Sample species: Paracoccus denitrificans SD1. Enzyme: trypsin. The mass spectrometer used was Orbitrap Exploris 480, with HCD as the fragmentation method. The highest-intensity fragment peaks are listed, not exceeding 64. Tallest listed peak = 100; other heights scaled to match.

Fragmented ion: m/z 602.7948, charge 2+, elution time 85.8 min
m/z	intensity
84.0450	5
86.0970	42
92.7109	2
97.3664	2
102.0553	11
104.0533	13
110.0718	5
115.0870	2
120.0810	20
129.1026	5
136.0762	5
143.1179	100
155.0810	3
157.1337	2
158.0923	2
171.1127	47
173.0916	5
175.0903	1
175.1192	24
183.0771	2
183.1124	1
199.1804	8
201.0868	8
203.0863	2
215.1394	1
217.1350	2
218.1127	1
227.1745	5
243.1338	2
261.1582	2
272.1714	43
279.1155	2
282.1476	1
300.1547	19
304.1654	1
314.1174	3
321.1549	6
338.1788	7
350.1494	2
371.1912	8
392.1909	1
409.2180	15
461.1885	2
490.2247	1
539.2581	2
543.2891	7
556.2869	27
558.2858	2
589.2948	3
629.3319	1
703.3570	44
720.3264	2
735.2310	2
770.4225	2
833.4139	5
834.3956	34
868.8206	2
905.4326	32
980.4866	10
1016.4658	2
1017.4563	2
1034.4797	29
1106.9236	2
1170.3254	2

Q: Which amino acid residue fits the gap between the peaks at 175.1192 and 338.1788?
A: The spacing of 163.0596 matches tyrosine (Y), whose residue mass is 163.0633.

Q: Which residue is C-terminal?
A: Arginine (R)

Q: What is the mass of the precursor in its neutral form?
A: 1203.575 Da, which is the difference m/z − 1.00728 multiplied by 2.

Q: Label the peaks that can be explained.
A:
143.1179 a2
171.1127 b2
703.3570 y5
86.0970 imm(L/I)
834.3956 y6
905.4326 y7
1034.4797 y8
556.2869 y4
175.1192 y1
120.0810 imm(F)
300.1547 b3
409.2180 y3
104.0533 imm(M)
102.0553 imm(E)
371.1912 b4
201.0868 internal EA
338.1788 y2
321.1549 y2-NH3
136.0762 imm(Y)
173.0916 internal EA-CO
84.0450 imm(E-H2O)
1016.4658 y8-H2O
539.2581 y4-NH3
279.1155 internal MF
203.0863 internal AM
1017.4563 y8-NH3
183.0771 internal EA-H2O
158.0923 y1-NH3
243.1338 internal IE
392.1909 y3-NH3
215.1394 internal IE-CO
175.0903 internal AM-CO
282.1476 b3-H2O

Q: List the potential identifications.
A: GIEAMFFAYR
Reliability: 0.99

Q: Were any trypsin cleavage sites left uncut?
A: None.

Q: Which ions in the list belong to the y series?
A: y1, y2, y3, y4, y5, y6, y7 and y8.